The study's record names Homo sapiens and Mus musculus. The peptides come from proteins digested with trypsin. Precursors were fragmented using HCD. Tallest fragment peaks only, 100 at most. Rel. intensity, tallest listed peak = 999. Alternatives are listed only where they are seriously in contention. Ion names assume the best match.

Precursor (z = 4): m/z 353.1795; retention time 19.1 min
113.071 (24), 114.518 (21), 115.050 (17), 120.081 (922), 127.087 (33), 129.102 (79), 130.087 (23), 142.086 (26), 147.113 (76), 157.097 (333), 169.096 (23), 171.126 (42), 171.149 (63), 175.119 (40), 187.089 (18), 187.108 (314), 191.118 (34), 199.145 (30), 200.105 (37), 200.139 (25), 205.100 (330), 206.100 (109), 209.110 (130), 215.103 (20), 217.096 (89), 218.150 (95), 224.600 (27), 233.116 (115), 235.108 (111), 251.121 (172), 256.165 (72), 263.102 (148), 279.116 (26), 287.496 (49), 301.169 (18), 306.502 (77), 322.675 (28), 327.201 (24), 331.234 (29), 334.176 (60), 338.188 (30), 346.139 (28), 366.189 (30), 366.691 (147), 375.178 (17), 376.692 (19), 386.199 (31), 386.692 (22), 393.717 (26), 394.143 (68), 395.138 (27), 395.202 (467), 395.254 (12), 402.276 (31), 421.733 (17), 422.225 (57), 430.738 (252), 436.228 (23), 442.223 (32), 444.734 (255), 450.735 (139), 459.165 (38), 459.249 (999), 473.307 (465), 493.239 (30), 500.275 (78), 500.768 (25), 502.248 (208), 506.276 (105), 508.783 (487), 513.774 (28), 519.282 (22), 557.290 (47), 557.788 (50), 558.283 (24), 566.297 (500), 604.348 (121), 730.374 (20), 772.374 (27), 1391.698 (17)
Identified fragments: y1 +K 147.11, y7++ 430.74, y7+++ 287.50, y8++ +G 459.25, y8+++ 306.50, y9++ +V 508.78, y10++ +D 566.30, b2 +MF 279.12, b3 +D 394.14, y1-H2O 129.10, y1-NH3 130.09, y6-NH3++ 393.72, y7-H2O++ 421.73, y7-NH3++ 422.23, y8-NH3++ 450.74, y10-H2O++ 557.29, y10-NH3++ 557.79, a2 251.12, GG internal 115.05, VG internal 157.10, DV-CO internal 187.11, DV internal 215.10, FD-CO internal 235.11, FD internal 263.10, imm F 120.08
Candidate: MFDVGGQRSERK
Match probability: 99%
PTMs: none; Formula: C58H96N20O19S; Calculated mass: 1408.6881 Da; Precursor mass error: +0.5 ppm; Share of listed intensity explained: 56%; Bond coverage: 5 of 11; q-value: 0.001; Residues the ladder does not order: M1-F2, G6-R11